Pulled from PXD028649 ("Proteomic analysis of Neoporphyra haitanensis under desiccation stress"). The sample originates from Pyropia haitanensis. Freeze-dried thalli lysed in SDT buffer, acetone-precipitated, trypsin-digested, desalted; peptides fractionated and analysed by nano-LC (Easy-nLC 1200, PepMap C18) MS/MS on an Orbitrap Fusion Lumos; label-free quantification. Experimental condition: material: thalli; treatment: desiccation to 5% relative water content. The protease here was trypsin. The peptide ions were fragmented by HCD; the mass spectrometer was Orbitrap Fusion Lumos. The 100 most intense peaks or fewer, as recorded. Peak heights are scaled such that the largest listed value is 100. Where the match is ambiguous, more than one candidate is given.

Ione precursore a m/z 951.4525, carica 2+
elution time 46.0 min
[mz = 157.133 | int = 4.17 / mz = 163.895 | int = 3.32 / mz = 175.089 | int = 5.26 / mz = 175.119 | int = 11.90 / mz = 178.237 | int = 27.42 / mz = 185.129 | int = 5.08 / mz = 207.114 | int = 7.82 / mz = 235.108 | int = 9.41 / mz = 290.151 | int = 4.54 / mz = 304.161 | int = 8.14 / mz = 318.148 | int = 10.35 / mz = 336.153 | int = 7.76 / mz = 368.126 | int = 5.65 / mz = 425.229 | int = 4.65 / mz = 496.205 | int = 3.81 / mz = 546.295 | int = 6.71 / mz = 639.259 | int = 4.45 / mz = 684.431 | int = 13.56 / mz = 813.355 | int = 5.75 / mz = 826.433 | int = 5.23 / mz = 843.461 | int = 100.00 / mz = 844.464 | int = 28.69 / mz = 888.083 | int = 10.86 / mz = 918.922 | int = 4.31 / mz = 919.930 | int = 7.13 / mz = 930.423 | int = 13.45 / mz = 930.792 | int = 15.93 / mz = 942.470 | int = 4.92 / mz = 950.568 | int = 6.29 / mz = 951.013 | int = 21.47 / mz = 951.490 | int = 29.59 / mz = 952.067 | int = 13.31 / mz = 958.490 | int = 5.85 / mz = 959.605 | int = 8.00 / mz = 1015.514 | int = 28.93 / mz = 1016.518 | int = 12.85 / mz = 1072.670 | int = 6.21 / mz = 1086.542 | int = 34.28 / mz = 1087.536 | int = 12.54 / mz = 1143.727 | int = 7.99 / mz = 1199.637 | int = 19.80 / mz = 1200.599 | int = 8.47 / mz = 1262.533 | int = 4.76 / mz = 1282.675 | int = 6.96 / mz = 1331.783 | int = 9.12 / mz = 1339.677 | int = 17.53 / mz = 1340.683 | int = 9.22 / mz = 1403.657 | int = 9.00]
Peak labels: y1 +R at 175.119, y2 +E at 304.161, y4 +LE at 546.295, y7 +PSI at 843.461, y8 +D at 958.490, y9 +G at 1015.514, y10 +A at 1086.542, y11 +L at 1199.637, y13 +GM(ox) at 1403.657, b2 +YA at 235.108, b3 +T at 336.153, y7-NH3 at 826.433, b3-H2O at 318.148, a2 at 207.114, int LA-CO at 157.133, int LA at 185.129, int YGM(ox) at 368.126, y7 isotope at 844.464, y9 isotope at 1016.518
Rank 1: YATYGM(ox)LAGDPSILEER, probability 99%
Monoisotopic mass: 1900.8877 Da; Precursor mass error: +1.5 ppm; Cleavages seen: 11 of 16; Precursor neutral mass: 1900.890 Da; Stretches of unproven order: Y1-A2, G5-M6, P11-I13, L14-E15